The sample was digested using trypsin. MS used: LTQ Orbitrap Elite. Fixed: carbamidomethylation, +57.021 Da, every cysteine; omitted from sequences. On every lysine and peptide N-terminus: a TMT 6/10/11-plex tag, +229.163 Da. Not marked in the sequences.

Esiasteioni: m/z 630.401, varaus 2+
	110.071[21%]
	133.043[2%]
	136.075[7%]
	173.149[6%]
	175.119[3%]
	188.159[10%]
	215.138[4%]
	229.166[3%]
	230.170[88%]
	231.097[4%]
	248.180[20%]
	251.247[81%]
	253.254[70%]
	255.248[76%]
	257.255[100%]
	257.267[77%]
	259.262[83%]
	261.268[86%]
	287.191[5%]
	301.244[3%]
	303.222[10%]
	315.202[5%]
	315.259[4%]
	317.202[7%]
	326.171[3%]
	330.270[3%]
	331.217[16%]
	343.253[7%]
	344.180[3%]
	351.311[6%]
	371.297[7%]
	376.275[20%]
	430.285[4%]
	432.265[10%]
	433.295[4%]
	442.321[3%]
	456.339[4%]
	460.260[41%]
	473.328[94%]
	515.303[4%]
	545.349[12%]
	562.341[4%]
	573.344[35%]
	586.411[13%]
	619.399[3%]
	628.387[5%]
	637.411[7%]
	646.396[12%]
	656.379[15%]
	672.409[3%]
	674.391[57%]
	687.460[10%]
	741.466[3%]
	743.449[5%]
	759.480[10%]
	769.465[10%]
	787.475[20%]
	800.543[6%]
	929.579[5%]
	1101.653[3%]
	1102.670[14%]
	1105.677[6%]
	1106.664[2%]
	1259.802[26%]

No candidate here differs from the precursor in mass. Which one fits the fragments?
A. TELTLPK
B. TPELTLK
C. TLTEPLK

Best fit: A

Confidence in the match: 99%
Annotation: y1 (376.275); y2 (473.328); y3 (586.411); y4 (687.460); y5 (800.543); y6 (929.579); b1 (331.217); b2 (460.260); b3 (573.344); b4 (674.391); b5 (787.475); b4-H2O (656.379); b5-H2O (769.465); a1 (303.222); a2 (432.265); a3 (545.349); a4 (646.396); a5 (759.480); p (1259.802); internal ELT-H2O (326.171); internal ELT (344.180); tag ion (230.170)